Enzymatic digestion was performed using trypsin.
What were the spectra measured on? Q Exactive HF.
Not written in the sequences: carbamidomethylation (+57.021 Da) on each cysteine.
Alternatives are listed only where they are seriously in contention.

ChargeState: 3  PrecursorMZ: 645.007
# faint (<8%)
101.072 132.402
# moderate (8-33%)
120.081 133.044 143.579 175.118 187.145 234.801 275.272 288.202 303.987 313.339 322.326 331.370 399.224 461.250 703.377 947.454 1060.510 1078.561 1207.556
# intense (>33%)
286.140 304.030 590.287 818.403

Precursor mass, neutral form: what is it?
It is 1931.999 Da, since (m/z − 1.00728) × 3 gives that value.

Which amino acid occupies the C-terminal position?
Residue: arginine (R).

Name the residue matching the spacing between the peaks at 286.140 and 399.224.
Spacing 113.084 -> leucine or isoleucine (L/I), residue mass 113.084.

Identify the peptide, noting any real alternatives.
GDLLLTLFNQDIESQAR
Assignment confidence: confident

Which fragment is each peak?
[(590.287, "y5"), (286.140, "b3"), (818.403, "y7"), (461.250, "y4"), (703.377, "y6"), (1207.556, "y10"), (1060.510, "y9"), (120.081, "imm(F)"), (399.224, "b4"), (175.118, "y1"), (101.072, "imm(Q)")]

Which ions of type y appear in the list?
y1, y4, y5, y6, y7, y9 and y10.

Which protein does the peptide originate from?
CzcB-like barrel-sandwich hybrid domain-containing protein (HCBAA847_0629, A0AAI8QFR2), residues 57 to 73.

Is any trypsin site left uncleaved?
None.

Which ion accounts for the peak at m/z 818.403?
That peak, m/z 818.403, is y7: the last 7 residues (DIESQAR), charge 1+.